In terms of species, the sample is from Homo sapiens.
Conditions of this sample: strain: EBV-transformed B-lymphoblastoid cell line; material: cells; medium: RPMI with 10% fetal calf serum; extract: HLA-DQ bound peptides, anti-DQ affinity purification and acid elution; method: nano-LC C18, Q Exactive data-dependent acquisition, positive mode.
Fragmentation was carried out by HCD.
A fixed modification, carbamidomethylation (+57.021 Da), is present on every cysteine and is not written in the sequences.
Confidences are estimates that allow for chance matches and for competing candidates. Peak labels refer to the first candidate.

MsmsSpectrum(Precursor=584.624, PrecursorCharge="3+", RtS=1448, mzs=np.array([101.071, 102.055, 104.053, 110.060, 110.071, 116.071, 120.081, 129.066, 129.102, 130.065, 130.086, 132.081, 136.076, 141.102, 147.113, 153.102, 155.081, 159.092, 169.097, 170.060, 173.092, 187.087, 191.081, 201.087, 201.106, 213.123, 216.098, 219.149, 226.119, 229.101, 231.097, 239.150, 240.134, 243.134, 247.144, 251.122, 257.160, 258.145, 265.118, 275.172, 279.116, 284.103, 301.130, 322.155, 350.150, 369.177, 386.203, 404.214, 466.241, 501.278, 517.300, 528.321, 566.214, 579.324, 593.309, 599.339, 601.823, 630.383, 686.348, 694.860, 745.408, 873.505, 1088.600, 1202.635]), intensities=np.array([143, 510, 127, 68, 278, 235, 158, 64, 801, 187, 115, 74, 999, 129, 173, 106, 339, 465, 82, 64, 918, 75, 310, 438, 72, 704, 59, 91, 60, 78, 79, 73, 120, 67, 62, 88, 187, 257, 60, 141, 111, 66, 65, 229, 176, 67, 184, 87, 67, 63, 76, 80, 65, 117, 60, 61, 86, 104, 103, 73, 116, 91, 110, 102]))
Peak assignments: 147.113 -> y1 +K; 275.172 -> y2 +Q; 404.214 -> y3 +E; 517.300 -> y4 +L; 630.383 -> y5 +L; 745.408 -> y6 +D; 873.505 -> y7 +K; 1088.600 -> y9 +SQ; 1202.635 -> y10 +N; 601.823 -> y10++; 694.860 -> y11++ +W; 201.087 -> b2 +AE; 129.102 -> y1-H2O; 130.086 -> y1-NH3; 257.160 -> y2-H2O; 258.145 -> y2-NH3; 386.203 -> y3-H2O; 593.309 -> y10-NH3++; 686.348 -> y11-NH3++; 173.092 -> a2; 216.098 -> internal SQ; 243.134 -> internal LE; 301.130 -> internal WN; 322.155 -> internal YW-CO; 350.150 -> internal YW; 101.071 -> imm. Q; 102.055 -> imm. E; 136.076 -> imm. Y; 159.092 -> imm. W
Likeliest peptide: AEYWNSQKDLLEQK (99%)
Mods: none; Chemical formula: C78H118N20O26; Backbone bonds with an ion: 11 of 13; Observed mass: 1750.850 Da; Residues whose order the peaks leave open: A1-E2, S6-Q7